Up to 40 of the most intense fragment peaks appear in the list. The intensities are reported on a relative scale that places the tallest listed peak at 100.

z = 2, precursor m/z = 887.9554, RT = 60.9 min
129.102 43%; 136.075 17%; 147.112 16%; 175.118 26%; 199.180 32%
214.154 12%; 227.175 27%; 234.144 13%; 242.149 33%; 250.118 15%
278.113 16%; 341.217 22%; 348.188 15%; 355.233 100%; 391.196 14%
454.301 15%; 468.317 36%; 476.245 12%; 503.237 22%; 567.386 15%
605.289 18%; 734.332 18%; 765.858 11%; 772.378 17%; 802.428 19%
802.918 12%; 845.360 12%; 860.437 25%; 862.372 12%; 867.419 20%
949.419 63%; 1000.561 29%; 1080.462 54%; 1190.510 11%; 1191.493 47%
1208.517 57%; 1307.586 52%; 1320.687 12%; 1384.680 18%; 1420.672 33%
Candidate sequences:
  LLQLVQMSQEEQNSK (prob. 0.99)
Modified residues: none
Formula: C74H127N21O27S
Mass error: +1.8 ppm
Bonds covered: 12 of 14
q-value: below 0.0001
Precursor neutral mass: 1773.896 Da
Matched peaks: 129.102: y1-H2O, 147.112: y1, 199.180: a2, 214.154: internal LQ-CO, 227.175: b2, 234.144: y2, 242.149: internal LQ, 341.217: internal QLV, 348.188: y3, 355.233: b3, 454.301: internal LQLV, 468.317: b4, 476.245: y4, 567.386: b5, 605.289: y5, 734.332: y6, 765.858: y13-H2O(2+), 845.360: y7-NH3, 949.419: y8, 1080.462: y9, 1190.510: y10-H2O, 1191.493: y10-NH3, 1208.517: y10, 1307.586: y11, 1420.672: y12

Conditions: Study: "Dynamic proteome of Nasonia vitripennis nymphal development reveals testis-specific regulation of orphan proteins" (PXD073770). Organism of origin: Nasonia vitripennis. The proteins had been digested by trypsin. Spectra were acquired on Q Exactive HF.